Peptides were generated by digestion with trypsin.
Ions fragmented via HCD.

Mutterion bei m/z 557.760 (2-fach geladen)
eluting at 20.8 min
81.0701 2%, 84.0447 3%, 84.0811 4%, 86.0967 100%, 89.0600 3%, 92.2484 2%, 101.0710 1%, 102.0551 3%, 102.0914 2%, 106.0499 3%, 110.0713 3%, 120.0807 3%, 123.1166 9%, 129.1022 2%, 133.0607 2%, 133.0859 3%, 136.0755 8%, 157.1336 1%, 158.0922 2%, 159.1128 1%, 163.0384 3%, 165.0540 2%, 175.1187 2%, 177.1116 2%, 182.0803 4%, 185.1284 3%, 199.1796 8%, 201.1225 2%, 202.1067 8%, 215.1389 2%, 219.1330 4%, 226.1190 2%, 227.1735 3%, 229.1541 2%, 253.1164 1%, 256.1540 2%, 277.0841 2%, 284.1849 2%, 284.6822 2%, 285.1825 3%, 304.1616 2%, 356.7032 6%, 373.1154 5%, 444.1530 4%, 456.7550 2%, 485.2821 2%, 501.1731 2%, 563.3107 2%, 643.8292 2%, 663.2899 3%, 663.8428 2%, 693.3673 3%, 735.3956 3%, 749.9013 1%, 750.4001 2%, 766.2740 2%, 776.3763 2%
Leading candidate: not identified